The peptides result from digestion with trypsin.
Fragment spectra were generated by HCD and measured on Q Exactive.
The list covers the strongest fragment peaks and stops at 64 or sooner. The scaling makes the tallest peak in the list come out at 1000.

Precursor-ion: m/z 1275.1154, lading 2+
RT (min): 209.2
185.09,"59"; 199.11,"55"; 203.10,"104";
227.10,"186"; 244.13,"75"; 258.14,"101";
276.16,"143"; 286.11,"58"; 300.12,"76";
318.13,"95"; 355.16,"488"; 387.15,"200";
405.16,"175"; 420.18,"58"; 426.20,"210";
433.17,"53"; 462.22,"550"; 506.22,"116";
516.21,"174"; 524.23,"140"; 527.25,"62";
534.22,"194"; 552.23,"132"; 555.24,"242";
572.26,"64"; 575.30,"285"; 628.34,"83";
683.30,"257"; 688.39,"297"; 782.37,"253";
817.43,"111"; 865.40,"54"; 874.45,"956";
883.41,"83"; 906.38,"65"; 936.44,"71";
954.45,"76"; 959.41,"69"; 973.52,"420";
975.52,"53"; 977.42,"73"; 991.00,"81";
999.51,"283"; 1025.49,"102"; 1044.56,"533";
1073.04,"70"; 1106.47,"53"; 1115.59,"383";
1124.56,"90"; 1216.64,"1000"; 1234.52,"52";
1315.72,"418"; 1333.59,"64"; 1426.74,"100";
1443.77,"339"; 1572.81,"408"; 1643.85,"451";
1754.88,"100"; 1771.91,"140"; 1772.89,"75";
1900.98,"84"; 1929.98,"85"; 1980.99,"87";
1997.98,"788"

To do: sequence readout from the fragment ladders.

The precursor, m/z 1275.1154 with charge state 2+, has neutral mass 2548.216 Da.

Reading the y ions from the C-terminus, with water plus a proton (19.018) as the start:
y2 276.16: +257.14 = a gap that could be E + K, or R + T
y 462.22: +186.06 = a gap that could be W, or A + D, or E + G
y 575.30: +113.08 = L/I
y 688.39: +113.09 = L/I
y 817.43: +129.04 = E
y 874.45: +57.02 = G
y 973.52: +99.07 = V
y 1044.56: +71.04 = A
y 1115.59: +71.03 = A
y 1216.64: +101.05 = T
y 1315.72: +99.08 = V
y 1443.77: +128.05 = Q
y 1572.81: +129.04 = E
y 1643.85: +71.04 = A
y 1771.91: +128.06 = Q
How far from the last y ion to MH+? 777.31 = residues not identified by this step

Series: b; read from: N-terminus; start: a proton (1.007):
b2 203.10: +202.09 = a gap that could be A + M, or T + T
b3 318.13: +115.03 = D
b5 552.23: +234.10 = a gap that could be A + Y, or F + S, or H + P
b 906.38: +354.15 = residues not identified by this step
b 977.42: +71.04 = A
b 1106.47: +129.05 = E
b 1234.52: +128.05 = Q
b 1333.59: +99.07 = V

From b 552.23, y 1771.91 and the neutral mass: 226.09 = a gap that could be E + P

These steps get as far as <gap 202.09>D<gap 234.10><gap 226.09>QAEQVTAAVGELL<gap 186.06><gap 257.14>, leaving the gaps open. L = Leu or Ile.

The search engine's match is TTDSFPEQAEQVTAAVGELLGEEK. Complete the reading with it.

202.09: TT, 202.095 by calculation
234.10: SF, 234.100 by calculation
226.09: PE, 226.095 by calculation
186.06: GE, 186.064 by calculation
257.14: EK, 257.138 by calculation
The whole peptide comes to 2548.218 Da, against 2548.216 measured.

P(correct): 99%
Peak assignments:
ion	m/z
y2	276.16
y4	462.22
y5	575.30
y6	688.39
y7	817.43
y8	874.45
y9	973.52
y10	1044.56
y11	1115.59
y12	1216.64
y13	1315.72
y14	1443.77
y15	1572.81
y16	1643.85
y17	1771.91
y19++	999.51
y20++	1073.04
b2	203.10
b3	318.13
b5	552.23
b8	906.38
b9	977.42
b10	1106.47
b11	1234.52
b12	1333.59
y2-H2O	258.14
y14-NH3	1426.74
y17-NH3	1754.88
y19-NH3	1980.99
y19-NH3++	991.00
b2-H2O	185.09
b3-H2O	300.12
b4-H2O	387.15
b5-H2O	534.22
b9-H2O	959.41
a5	524.23
internal PE-CO	199.11
internal PE	227.10
internal TAA	244.13
internal PEQ	355.16
internal PEQA	426.20
internal PEQAE	555.24
internal PEQAEQ	683.30